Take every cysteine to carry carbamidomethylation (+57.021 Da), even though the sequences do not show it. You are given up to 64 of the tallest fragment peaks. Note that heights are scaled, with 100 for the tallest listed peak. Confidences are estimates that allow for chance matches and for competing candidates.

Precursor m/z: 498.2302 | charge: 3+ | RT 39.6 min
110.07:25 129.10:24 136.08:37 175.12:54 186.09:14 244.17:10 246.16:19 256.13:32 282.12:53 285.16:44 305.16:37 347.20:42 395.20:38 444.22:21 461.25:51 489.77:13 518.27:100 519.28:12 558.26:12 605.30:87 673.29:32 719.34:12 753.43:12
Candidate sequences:
- GSHLYDTNSGNTAR	0.99
Modified residues: none
Chemical formula: C60H93N21O24
Monoisotopic mass: 1491.6702 Da
Mass error: -1.0 ppm
Share of listed intensity explained: 75%
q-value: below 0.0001
From protein: Cofactor of beta-methylthiolation of ribosomal protein S12 (ycaO, Q88GU7)
Protein positions: 282-295
Stretches of unproven order: G1-H3
Peaks accounted for:
518.27: y5
605.30: y6
175.12: y1
282.12: b3
461.25: y4
347.20: y3
395.20: b4
136.08: immonium Y
673.29: b6
110.07: immonium H
444.22: y4-17
246.16: y2
558.26: b5
719.34: y7

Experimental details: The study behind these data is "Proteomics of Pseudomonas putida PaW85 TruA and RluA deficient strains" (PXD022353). Sampled organism(s): Pseudomonas putida KT2440. Cells grown in M9 glucose + casamino acids to mid-log (OD580 ~1.0); whole-cell proteome trypsin digested; label-free LC-MS/MS on Agilent 1200 nanoLC with LTQ Orbitrap XL; MaxQuant/Perseus quantification. Experimental condition: strain: PaW85 (KT2440 isogenic); material: whole cells; genotype: wild type; medium: M9 glucose + casamino acids; time: mid-log phase. Proteins were proteolysed with trypsin. Measured on LTQ Orbitrap XL.